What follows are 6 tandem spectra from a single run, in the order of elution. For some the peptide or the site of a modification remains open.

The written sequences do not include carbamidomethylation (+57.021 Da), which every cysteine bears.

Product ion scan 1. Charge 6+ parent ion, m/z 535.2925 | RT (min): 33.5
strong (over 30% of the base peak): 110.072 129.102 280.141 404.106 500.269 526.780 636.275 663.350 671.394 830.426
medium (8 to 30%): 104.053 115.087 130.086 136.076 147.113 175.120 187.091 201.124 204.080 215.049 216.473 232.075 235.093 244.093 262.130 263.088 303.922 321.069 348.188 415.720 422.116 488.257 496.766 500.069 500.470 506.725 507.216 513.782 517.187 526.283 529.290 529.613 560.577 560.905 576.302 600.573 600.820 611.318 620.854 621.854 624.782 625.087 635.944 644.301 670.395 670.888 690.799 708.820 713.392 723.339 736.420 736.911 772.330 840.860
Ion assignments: -
Assignment: none found
Observed mass: 3205.711 Da

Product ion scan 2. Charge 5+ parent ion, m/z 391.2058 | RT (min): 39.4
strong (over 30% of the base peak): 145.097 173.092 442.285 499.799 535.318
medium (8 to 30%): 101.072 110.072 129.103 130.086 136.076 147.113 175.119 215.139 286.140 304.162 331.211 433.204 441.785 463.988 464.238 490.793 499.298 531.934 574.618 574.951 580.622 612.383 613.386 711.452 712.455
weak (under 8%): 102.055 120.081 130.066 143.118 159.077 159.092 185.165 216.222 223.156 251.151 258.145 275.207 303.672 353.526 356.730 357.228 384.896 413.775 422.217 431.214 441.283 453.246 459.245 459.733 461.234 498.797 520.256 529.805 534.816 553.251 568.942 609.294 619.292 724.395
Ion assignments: [(175.119, "y1 +R"), (304.162, "y2 +E"), (433.204, "y3 +E"), (619.292, "y4 +W"), (609.294, "y9(2+)"), (580.622, "y13(3+)"), (185.165, "a2"), (101.072, "imm(Q)"), (102.055, "imm(E)"), (110.072, "imm(H)"), (159.092, "imm(W)")]
Assignment: VLEQHKLNKDQWEER (0.70)
Observed mass: 1950.993 Da

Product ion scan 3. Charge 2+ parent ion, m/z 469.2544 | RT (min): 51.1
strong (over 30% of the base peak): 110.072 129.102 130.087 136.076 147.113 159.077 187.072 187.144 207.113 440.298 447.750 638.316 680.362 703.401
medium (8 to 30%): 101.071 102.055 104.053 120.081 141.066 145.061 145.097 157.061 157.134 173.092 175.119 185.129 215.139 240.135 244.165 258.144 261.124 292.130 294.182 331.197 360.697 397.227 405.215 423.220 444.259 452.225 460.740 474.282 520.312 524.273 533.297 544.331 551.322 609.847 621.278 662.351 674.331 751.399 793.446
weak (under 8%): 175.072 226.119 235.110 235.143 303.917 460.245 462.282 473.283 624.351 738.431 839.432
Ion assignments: [(147.113, "y1 +K"), (533.297, "y5"), (680.362, "y6 +F"), (258.144, "b2 +KE"), (405.215, "b3 +F"), (129.102, "y1-H2O"), (130.087, "y1-NH3"), (662.351, "y6-H2O"), (240.135, "b2-H2O"), (460.245, "precursor-H2O(2+)"), (460.740, "precursor-NH3(2+)"), (102.055, "imm(E)"), (120.081, "imm(F)")]
Assignment: KEFVETGK (0.25)
Observed mass: 936.494 Da

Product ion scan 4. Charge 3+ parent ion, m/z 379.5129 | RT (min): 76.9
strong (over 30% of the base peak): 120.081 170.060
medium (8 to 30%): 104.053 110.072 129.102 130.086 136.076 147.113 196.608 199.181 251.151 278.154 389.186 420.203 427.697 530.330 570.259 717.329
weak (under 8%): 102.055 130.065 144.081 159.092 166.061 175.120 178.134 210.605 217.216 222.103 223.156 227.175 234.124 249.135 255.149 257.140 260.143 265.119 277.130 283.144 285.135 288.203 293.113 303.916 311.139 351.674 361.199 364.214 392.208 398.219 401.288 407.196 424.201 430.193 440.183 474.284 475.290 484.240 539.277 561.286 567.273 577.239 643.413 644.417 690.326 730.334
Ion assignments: [(147.113, "y1 +K"), (278.154, "y2 +M"), (407.196, "y3 +E"), (730.334, "b6"), (430.193, "b7(2+) +E"), (129.102, "y1-H2O"), (130.086, "y1-NH3"), (260.143, "y2-H2O"), (389.186, "y3-H2O"), (102.055, "a1"), (104.053, "imm(M)")]
Assignment: EEDRLSEMK (0.60)
Observed mass: 1135.517 Da

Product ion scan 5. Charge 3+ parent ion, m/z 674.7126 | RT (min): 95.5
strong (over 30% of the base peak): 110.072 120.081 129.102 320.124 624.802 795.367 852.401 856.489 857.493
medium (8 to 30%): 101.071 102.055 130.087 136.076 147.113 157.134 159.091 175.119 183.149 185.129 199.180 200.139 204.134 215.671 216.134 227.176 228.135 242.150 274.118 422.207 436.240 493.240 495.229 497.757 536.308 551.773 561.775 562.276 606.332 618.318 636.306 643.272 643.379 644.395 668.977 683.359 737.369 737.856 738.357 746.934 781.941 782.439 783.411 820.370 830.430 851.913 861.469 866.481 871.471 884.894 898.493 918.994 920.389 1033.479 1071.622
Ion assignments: -
Assignment: not identified
Observed mass: 2021.116 Da

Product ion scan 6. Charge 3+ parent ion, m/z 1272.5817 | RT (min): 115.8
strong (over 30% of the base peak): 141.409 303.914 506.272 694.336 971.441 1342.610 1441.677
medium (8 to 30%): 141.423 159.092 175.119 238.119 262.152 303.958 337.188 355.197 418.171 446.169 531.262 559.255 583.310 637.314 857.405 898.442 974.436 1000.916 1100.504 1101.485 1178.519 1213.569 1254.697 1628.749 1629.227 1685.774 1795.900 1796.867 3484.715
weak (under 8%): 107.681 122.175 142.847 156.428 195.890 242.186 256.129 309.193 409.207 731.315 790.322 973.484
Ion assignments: -
Assignment: unknown
Observed mass: 3814.723 Da

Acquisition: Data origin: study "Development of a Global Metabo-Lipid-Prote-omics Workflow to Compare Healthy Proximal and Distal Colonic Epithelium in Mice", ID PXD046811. Species sampled: Mus musculus. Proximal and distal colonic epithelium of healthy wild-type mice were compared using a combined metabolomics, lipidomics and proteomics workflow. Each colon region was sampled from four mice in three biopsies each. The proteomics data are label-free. The sample: genotype: wild type; health: healthy. The proteins had been digested by trypsin. Instrument used: Q Exactive HF-X. Fragmentation used: HCD.